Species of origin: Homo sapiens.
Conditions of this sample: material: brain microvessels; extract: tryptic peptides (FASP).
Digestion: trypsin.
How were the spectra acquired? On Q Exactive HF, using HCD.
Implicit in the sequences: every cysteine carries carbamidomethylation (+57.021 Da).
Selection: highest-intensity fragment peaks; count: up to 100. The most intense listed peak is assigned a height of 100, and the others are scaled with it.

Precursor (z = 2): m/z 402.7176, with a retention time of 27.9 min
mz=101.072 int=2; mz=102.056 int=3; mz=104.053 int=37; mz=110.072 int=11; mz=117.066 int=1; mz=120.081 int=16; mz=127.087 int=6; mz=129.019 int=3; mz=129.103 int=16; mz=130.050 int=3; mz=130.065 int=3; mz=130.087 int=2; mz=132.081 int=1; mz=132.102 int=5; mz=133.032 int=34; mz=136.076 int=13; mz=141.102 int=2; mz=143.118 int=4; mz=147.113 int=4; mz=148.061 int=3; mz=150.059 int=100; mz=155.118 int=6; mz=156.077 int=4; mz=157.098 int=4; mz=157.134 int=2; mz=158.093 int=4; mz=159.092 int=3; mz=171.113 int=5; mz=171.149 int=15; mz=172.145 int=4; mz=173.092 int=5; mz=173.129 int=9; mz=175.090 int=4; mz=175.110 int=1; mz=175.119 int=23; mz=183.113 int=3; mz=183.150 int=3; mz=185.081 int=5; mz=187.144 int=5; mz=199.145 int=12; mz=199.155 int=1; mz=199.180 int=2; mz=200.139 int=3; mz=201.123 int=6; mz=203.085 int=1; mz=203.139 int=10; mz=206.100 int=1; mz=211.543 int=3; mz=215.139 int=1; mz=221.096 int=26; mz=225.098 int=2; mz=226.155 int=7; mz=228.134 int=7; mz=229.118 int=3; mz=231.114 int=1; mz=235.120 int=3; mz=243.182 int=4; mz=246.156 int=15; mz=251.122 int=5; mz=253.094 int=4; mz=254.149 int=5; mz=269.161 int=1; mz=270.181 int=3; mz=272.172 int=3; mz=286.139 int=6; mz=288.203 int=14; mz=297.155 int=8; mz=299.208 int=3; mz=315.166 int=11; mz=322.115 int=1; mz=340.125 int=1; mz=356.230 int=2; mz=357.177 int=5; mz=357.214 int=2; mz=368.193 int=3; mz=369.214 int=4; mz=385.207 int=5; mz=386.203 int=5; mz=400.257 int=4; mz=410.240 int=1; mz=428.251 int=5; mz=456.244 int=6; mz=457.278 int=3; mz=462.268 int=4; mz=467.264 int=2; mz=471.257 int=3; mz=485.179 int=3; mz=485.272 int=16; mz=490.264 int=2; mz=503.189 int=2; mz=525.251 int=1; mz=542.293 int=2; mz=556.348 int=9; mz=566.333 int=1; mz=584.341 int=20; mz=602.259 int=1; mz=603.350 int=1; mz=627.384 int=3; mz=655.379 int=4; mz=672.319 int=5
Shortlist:
1. KADIGVAM - 0.99
Modifications: none
Precursor error: -0.6 ppm
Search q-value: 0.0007
Cleavage: one end was not made by the enzyme
Peaks accounted for:
- 150.059: y1
- 221.096: y2
- 200.139: b2
- 315.166: b3
- 428.251: b4
- 485.272: b5
- 584.341: b6
- 655.379: b7
- 203.085: y2-H2O
- 183.113: b2-NH3
- 297.155: b3-H2O
- 410.240: b4-H2O
- 467.264: b5-H2O
- 566.333: b6-H2O
- 172.145: a2
- 400.257: a4
- 457.278: a5
- 556.348: a6
- 627.384: a7
- 228.134: internal GVA
- 270.181: internal IGV
- 286.139: internal DIG
- 357.177: internal ADIG
- 385.207: internal DIGV
- 104.053: immonium M